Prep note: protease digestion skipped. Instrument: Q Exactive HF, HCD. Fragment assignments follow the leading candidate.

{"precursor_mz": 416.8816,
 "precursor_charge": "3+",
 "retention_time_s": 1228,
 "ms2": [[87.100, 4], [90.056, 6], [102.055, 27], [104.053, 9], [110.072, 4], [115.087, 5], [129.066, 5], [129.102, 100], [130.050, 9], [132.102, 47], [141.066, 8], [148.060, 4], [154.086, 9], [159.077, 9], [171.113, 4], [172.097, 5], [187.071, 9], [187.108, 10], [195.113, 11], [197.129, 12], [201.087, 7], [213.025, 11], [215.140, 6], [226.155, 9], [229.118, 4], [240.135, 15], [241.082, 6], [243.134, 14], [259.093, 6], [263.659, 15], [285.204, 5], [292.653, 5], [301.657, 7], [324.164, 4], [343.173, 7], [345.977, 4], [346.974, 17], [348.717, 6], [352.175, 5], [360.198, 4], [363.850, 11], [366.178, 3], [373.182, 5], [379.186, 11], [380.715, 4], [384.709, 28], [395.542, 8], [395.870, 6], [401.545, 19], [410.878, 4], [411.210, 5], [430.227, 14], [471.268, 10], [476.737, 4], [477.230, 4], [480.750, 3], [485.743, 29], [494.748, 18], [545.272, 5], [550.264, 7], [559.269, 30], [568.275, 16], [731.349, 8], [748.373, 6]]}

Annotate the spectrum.
132.10 → y1
324.16 → y5++
187.07 → b2
343.17 → b3
471.27 → b4
301.66 → b5++
731.35 → b6
366.18 → b6++
430.23 → b7++
494.75 → b8++
559.27 → b9++
243.13 → y2-H2O
292.65 → b5-H2O++
485.74 → b8-H2O++
550.26 → b9-H2O++
159.08 → a2
410.88 → p-H2O+++
102.06 → immonium E
104.05 → immonium M
411.21 → p-H2O+++ iso1

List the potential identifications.
GERKMEKEEL
Estimated confidence: near certain

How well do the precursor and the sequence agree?
The calculated value is m/z 416.8799, and the resulting error is +4.0 ppm.

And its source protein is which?
Anaphase-promoting complex subunit 5 (ANAPC5, Q9UJX4), residues 183 to 192.

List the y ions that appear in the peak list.
y1 and y5.